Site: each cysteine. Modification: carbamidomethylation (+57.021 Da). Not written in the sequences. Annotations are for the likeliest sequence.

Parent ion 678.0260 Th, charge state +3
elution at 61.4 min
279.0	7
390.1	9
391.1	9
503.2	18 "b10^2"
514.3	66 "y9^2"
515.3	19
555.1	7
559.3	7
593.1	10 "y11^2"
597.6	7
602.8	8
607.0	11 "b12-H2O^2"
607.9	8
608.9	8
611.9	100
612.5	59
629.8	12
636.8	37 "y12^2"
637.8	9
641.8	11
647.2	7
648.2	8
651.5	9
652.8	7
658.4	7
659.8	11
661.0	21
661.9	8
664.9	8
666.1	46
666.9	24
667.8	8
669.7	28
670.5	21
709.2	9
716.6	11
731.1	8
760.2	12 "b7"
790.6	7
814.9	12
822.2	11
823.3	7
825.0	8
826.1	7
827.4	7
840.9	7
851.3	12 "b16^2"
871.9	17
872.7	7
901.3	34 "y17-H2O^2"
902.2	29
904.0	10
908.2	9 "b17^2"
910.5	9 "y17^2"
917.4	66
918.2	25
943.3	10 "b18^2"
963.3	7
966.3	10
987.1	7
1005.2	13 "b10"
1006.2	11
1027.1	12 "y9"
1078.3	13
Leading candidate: IVGTFLESGTPEENNLIAK
Confidence: about even
Neutral mass: 2031.056 Da

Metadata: Proteolytic enzyme: trypsin. Fragment ions were generated by CID. Fragment masses are of low resolution, good to about 0.5 m/z.